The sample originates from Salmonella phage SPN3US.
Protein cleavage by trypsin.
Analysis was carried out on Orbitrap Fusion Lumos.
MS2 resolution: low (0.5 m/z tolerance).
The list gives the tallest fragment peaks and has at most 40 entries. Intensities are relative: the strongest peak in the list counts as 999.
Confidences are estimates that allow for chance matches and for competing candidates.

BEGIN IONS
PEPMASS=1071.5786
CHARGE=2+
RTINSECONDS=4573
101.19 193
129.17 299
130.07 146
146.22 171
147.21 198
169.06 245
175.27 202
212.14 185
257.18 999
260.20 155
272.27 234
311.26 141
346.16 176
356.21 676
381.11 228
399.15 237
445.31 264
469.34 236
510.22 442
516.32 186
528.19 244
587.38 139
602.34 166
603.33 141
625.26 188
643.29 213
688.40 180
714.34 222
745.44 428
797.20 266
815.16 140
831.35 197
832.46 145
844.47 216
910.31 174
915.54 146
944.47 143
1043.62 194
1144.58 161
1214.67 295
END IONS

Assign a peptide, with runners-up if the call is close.
[Carbamidomethyl]-AQVINTNSLSLLTQNNLNK
Estimated confidence: very likely

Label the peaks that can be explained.
101.19 a1
129.17 b1 or y1-18
147.21 y1
257.18 b2
356.21 b3
469.34 b4
602.34 y5
831.35 y7
944.47 y8
1144.58 y10

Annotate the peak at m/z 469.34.
m/z 469.34 is assigned as b4, that is, the first 4 residues (AQVI), charge 1+.

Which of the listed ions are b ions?
b2, b3 and b4.